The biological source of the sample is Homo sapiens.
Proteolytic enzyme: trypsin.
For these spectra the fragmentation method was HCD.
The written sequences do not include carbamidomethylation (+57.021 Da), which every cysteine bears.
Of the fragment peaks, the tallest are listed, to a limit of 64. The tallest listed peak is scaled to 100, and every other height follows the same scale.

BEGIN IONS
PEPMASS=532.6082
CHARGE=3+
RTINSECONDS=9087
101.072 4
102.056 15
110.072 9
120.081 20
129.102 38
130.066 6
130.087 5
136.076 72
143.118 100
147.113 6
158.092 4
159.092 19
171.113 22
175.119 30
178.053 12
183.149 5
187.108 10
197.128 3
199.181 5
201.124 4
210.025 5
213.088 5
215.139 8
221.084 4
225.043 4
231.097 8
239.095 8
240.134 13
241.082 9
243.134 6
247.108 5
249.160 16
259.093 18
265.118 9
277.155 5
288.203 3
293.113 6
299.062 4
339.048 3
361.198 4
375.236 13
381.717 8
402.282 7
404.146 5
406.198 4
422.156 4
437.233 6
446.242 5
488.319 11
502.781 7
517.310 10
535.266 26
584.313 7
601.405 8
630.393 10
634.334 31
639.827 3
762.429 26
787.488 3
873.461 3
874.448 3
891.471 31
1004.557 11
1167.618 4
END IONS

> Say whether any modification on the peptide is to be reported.
No modification to report.

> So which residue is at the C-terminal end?
R (arginine).

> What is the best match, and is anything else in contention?
GLEEYLEKVCSIR (confidence 99%)

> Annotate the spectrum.
y1 175.12; y2 288.20; y3 375.24; y4 535.27; y5 634.33; y6 762.43; y6^2 381.72; y7 891.47; y7^2 446.24; y8 1004.56; y8^2 502.78; y9 1167.62; y9^2 584.31; b2 171.11; y1-17 158.09; y7-18 873.46; y7-17 874.45; y7-18^2 437.23; y10-18^2 639.83; a2 143.12; internal SI 201.12; internal LE-28 215.14; internal EE-28 231.10; internal EE-18 241.08; internal LE 243.13; internal YL-28 249.16; internal EE 259.09; internal EY-28 265.12; internal YL 277.16; internal EY 293.11; internal EEY-18 404.15; internal EYL 406.20; internal EEY 422.16; imm E 102.06; imm Y 136.08

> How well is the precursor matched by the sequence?
The theoretical value, m/z 532.6081, yields a relative error of +0.2 ppm.

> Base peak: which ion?
mz=143.118; ion=a2; description=the first 2 residues (GL), charge 1+, minus CO

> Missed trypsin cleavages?
1 (after K8).

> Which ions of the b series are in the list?
b2.